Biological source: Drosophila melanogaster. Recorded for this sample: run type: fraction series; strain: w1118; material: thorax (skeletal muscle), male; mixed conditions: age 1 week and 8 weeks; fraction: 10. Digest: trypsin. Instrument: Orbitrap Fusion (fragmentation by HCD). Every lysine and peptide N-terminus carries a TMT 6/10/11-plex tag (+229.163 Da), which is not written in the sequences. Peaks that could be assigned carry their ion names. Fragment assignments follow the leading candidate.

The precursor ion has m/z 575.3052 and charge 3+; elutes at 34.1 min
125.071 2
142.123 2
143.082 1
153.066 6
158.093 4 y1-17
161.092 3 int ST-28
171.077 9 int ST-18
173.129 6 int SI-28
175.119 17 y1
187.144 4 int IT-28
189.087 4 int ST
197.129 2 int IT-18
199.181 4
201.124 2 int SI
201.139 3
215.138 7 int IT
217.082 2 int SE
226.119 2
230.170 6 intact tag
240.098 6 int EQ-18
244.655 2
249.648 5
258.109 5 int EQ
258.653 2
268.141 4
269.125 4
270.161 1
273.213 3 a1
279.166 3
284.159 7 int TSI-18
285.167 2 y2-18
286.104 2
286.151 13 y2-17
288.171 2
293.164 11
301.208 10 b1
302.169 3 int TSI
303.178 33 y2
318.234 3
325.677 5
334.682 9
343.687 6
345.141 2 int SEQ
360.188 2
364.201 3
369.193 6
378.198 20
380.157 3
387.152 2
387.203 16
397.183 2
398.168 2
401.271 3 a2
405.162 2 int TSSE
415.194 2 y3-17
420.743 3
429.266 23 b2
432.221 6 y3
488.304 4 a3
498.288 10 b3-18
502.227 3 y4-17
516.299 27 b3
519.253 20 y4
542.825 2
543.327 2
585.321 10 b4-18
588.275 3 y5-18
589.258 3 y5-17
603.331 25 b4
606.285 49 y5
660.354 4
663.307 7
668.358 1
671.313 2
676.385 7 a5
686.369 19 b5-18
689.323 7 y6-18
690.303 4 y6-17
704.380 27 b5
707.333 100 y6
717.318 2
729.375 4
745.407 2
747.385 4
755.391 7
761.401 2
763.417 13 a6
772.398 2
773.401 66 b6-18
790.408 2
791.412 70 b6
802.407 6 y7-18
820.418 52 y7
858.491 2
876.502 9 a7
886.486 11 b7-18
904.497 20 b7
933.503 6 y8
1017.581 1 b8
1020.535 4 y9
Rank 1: AQSSTSIITSSEQR
How sure: almost certain
Formula: C67[13C]4H123N20[15N]O28
Mass error: -0.8 ppm
Intensity explained: 81%
Cleavages seen: 13 of 13
Source protein: 3',5'-cyclic-AMP phosphodiesterase (dnc, P12252)
Observed mass: 1722.894 Da
Order not shown by the fragments: none